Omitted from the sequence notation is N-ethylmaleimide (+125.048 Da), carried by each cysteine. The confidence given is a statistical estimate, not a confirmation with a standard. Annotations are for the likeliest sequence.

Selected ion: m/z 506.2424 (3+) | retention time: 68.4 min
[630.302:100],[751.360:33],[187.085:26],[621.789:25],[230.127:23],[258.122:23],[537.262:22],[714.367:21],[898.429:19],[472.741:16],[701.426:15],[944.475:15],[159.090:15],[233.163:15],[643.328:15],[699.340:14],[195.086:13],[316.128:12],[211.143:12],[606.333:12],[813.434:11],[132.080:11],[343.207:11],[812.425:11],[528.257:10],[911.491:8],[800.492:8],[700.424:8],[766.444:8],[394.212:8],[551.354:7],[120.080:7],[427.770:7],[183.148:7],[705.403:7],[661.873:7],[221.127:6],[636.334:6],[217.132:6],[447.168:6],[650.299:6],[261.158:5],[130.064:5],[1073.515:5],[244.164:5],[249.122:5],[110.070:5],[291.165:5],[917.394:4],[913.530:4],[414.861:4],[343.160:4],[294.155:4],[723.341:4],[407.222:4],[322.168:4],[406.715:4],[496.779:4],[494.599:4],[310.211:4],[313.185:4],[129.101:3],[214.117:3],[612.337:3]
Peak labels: 630.302 -> y10++, 621.789 -> y10-NH3++, 230.127 -> a2, 258.122 -> b2, 537.262 -> y9++, 714.367 -> y6, 472.741 -> y8++, 944.475 -> y8, 159.090 -> immonium W, 643.328 -> y5, 316.128 -> internal WE, 813.434 -> y7, 343.207 -> y3, 528.257 -> y9-H2O++, 447.168 -> internal WEM, 1073.515 -> y9, 110.070 -> immonium H, 723.341 -> y11++, 407.222 -> y7++, 322.168 -> y5++
Suggested sequence: AWWEMVAHYPAR (prob. 0.99)
PTMs: none | Precursor mass error: -1.8 ppm | Intensity explained: 49% | Backbone bonds with an ion: 8 of 11 | Source protein: Uncharacterized protein (FGENESH: predicted gene_17.113, A0A0K3CP54) | Measured neutral mass: 1515.705 Da | Stretches of unproven order: H8-Y9, P10-R12
Looks chimeric with: GHVNVVVIGHVDSGK (3+, m/z 506.28): 195.086 -> b2, 291.165 -> y3, 294.155 -> b3, 606.333 -> b6, 699.340 -> y7, 705.403 -> b7, 812.425 -> y8, 911.491 -> y9

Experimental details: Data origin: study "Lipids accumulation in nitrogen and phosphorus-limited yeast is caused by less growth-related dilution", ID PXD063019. Species listed for the study: Yarrowia lipolytica and Rhodotorula toruloides. Sample details: strain: IFO0880; material: cells; method: label-free data-dependent acquisition, Orbitrap Fusion Lumos. Proteins were subjected to digestion with trypsin. Fragmented using HCD.